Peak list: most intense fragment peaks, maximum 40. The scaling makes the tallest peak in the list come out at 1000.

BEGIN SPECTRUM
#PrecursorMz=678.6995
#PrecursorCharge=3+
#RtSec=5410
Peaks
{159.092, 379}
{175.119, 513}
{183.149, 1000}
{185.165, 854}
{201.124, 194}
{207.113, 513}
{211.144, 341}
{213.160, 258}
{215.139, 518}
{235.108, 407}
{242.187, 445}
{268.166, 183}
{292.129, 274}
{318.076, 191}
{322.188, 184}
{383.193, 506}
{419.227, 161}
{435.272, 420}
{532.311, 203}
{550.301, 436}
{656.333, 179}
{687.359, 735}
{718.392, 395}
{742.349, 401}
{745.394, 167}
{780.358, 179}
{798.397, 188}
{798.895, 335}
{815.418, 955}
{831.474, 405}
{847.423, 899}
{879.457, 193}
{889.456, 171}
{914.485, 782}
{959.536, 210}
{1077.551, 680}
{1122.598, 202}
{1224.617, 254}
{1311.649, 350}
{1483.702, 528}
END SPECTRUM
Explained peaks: 175.119 = y1, 185.165 = a2, 207.113 = int(SF-CO), 211.144 = b4-NH3^2+, 213.160 = b2, 235.108 = int(SF), 242.187 = int(LK), 268.166 = int(PLG), 322.188 = y2, 383.193 = int(PLGD), 435.272 = y3, 550.301 = y4, 656.333 = y10^2+, 687.359 = y5, 742.349 = y12^2+, 798.397 = y6-NH3, 798.895 = y13^2+, 815.418 = y6, 847.423 = y14^2+, 914.485 = y7, 1077.551 = y8, 1224.617 = y9, 1311.649 = y10, 1483.702 = y12
Possible identities:
* VLKPLGDSFYVQHDIFR (confident, 99%)
Elemental formula: C96H144N24O25
Mass error: +1.6 ppm
Protein match: NTF2-related export protein (A0A8R2AG28)
Protein's organism: Bombyx mori
Observed mass: 2033.077 Da
Termini: one end was not made by the enzyme

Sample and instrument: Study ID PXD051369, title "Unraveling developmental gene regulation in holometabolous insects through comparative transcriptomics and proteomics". Organism: Bombyx mori. Conditions of this sample: material: whole animal; time: egg, freshly laid (white); stage: egg. Protease used: trypsin. Recorded with HCD fragmentation (instrument: Orbitrap Exploris 480).